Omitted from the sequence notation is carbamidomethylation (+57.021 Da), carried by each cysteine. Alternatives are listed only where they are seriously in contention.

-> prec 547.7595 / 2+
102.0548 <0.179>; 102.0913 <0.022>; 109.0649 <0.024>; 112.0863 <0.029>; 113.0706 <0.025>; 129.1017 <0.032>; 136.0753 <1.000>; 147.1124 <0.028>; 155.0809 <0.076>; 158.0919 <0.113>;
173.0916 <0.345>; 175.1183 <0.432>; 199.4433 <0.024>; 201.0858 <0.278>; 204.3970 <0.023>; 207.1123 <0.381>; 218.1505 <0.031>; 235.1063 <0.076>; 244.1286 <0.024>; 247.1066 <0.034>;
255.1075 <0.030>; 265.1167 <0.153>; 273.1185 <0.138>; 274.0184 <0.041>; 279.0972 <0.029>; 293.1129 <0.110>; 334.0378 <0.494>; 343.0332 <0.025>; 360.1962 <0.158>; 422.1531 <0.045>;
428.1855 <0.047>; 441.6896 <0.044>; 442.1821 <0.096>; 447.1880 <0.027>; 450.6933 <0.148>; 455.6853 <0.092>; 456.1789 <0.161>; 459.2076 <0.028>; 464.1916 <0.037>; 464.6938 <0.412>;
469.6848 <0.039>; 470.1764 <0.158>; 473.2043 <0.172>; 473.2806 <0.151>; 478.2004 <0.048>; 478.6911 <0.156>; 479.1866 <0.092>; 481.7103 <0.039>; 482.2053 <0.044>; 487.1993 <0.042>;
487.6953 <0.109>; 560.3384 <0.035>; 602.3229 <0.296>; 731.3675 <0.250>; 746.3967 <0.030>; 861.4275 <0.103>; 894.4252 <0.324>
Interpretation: EAYEEIGQR (confident, 99%)
Precursor error: +0.4 ppm
Matched intensity: 57%
Bonds covered: 6 of 8
Neutral mass: 1093.504 Da
Termini: one end was not made by the enzyme
Annotated peaks:
102.0548 <0.179> a1; 102.0913 <0.022> ?; 109.0649 <0.024> ?; 112.0863 <0.029> imm. R-NH3; 113.0706 <0.025> ?; 129.1017 <0.032> ?; 136.0753 <1.000> imm. Y; 147.1124 <0.028> ?; 155.0809 <0.076> ?; 158.0919 <0.113> y1-NH3;
173.0916 <0.345> a2; 175.1183 <0.432> y1; 199.4433 <0.024> ?; 201.0858 <0.278> b2; 204.3970 <0.023> ?; 207.1123 <0.381> AY-CO internal; 218.1505 <0.031> ?; 235.1063 <0.076> AY internal; 244.1286 <0.024> ?; 247.1066 <0.034> ?;
255.1075 <0.030> ?; 265.1167 <0.153> YE-CO internal; 273.1185 <0.138> ?; 274.0184 <0.041> ?; 279.0972 <0.029> ?; 293.1129 <0.110> YE internal; 334.0378 <0.494> ?; 343.0332 <0.025> ?; 360.1962 <0.158> y3; 422.1531 <0.045> YEE internal;
428.1855 <0.047> ?; 441.6896 <0.044> ?; 442.1821 <0.096> ?; 447.1880 <0.027> ?; 450.6933 <0.148> ?; 455.6853 <0.092> ?; 456.1789 <0.161> ?; 459.2076 <0.028> ?; 464.1916 <0.037> ?; 464.6938 <0.412> ?;
469.6848 <0.039> ?; 470.1764 <0.158> ?; 473.2043 <0.172> ?; 473.2806 <0.151> y4; 478.2004 <0.048> ?; 478.6911 <0.156> ?; 479.1866 <0.092> ?; 481.7103 <0.039> ?; 482.2053 <0.044> ?; 487.1993 <0.042> ?;
487.6953 <0.109> ?; 560.3384 <0.035> ?; 602.3229 <0.296> y5; 731.3675 <0.250> y6; 746.3967 <0.030> ?; 861.4275 <0.103> ?; 894.4252 <0.324> y7

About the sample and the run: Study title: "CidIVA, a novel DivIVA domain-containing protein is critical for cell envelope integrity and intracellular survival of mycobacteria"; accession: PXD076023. Recorded for this sample: organism: Mycobacterium smegmatis; material: cell lysate immunoprecipitate; treatment: anti-FLAG pull-down; time: 12 h growth. enzyme=trypsin. Which instrument and fragmentation? orbitrap and HCD.